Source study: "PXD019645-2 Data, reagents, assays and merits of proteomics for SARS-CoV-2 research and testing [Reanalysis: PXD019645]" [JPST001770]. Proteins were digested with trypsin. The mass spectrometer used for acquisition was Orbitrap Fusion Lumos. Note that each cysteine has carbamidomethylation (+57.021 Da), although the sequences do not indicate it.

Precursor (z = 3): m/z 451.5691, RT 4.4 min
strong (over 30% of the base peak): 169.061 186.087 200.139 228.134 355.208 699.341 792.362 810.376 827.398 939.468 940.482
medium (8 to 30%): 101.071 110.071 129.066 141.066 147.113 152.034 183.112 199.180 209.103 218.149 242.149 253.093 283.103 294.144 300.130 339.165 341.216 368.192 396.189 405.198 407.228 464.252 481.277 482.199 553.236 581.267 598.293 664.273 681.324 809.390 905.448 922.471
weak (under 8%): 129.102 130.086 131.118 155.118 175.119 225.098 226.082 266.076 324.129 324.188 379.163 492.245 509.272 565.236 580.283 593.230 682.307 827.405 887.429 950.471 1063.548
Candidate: GQNLLQTQDHAK
Confidence: 0.99
Calculated monoisotopic mass: 1351.6844 Da; Precursor error: +0.8 ppm; Share of listed intensity explained: 68%; Cleavages seen: 9 of 11; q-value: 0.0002; Measured neutral mass: 1351.685 Da; Stretches of unproven order: G1-Q2, Q8-D9
Peak labels:
699.341	y6
810.376	y7-NH3
200.139	y2-H2O
169.061	b2-NH3
186.087	b2
940.482	y8
827.398	y7
355.208	y3
228.134	int. NL
598.293	y5
341.216	int. NLL
283.103	b3-NH3
581.267	y5-NH3
101.071	imm Q
300.130	b3
809.390	y7-H2O
218.149	y2
405.198	y7-H2O 2+
110.071	imm H
242.149	int. LQ
681.324	y6-H2O
396.189	b4-NH3
147.113	y1
209.103	int. HA
922.471	y8-H2O
482.199	int. TQDH
253.093	int. DH
129.102	y1-H2O
324.129	int. DHA
509.272	b5-NH3
130.086	y1-NH3
225.098	int. DH-CO
580.283	y5-H2O